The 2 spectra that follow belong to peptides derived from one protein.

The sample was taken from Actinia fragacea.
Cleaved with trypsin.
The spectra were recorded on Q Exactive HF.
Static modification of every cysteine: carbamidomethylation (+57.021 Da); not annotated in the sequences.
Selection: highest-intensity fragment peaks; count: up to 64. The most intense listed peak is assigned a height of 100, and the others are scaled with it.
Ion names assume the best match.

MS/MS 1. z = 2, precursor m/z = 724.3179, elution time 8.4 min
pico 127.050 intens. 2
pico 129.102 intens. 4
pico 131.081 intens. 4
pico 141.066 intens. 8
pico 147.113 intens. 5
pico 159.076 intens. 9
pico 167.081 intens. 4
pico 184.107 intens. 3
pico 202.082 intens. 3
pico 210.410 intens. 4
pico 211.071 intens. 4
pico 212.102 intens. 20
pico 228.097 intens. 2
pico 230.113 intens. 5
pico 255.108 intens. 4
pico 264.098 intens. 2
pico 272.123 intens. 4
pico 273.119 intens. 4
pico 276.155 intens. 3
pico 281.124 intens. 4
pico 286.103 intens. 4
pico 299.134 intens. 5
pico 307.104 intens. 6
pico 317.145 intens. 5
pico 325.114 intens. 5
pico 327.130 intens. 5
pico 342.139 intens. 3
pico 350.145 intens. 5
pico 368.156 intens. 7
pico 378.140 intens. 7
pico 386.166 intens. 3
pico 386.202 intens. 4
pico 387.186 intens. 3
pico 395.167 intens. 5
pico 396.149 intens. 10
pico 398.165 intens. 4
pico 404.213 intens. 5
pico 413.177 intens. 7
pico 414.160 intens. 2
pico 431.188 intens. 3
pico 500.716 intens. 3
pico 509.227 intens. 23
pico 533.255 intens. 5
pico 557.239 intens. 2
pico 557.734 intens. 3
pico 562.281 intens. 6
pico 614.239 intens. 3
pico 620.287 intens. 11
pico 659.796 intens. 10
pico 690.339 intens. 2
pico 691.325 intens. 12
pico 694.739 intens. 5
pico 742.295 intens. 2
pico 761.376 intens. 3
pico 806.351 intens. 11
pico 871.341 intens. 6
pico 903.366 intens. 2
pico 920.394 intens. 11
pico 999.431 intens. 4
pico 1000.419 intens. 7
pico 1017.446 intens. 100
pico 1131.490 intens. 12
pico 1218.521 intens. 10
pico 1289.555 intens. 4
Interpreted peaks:
y1-H2O+ 129.10
a2+ 131.08
b2-H2O+ 141.07
y1+ 147.11
b2+ 159.08
int(SN) 202.08
b3-H2O+ 212.10
b3+ 230.11
int(ASN-H2O) 255.11
int(ASN) 273.12
y2+ 276.16
b4-H2O+ 299.13
b4+ 317.15
int(PND) 327.13
y3-H2O+ 386.20
y3-NH3+ 387.19
y7-NH3++ 395.17
int(PNDA) 398.17
y3+ 404.21
b5-H2O+ 413.18
b5-NH3+ 414.16
b5+ 431.19
y9-NH3++ 500.72
y9++ 509.23
y4+ 533.26
y10-H2O++ 557.24
y10-NH3++ 557.73
int(PNDASE) 614.24
y5+ 620.29
y6+ 691.33
y7+ 806.35
y8-NH3+ 903.37
y8+ 920.39
y9-H2O+ 999.43
y9-NH3+ 1000.42
y9+ 1017.45
y10+ 1131.49
y11+ 1218.52
y12+ 1289.56
Interpretation: GTASNPNDASEQEK (confidence 0.99)

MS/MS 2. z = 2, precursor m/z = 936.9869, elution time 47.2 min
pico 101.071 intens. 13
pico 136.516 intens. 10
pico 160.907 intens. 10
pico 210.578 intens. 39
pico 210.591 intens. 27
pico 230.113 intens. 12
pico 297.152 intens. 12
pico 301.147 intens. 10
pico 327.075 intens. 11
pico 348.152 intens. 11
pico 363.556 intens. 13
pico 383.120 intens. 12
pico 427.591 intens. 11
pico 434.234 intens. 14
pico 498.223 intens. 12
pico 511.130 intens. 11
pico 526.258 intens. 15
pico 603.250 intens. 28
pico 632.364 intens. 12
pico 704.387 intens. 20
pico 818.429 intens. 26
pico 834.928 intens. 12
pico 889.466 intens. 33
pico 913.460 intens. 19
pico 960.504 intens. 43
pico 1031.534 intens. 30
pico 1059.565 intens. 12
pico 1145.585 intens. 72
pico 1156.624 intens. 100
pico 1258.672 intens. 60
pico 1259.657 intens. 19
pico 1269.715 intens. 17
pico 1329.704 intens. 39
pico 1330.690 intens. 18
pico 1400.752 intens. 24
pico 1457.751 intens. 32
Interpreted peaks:
Q immonium 101.07
int(QT) 230.11
b3-H2O+ 297.15
int(TGAA) 301.15
y4+ 434.23
b6-H2O+ 526.26
y6+ 632.36
y8+ 818.43
y18-H2O++ 834.93
y9+ 889.47
b10+ 913.46
y10+ 960.50
y11+ 1031.53
y12+ 1145.59
y13+ 1258.67
y14+ 1329.70
y15+ 1400.75
y16+ 1457.75
Interpretation: VSQTGAALNAAAGEVVTASR (confidence 0.90)

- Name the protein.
  Talin-2-like (LOC116304195, A0A6P8IU60, Actinia tenebrosa).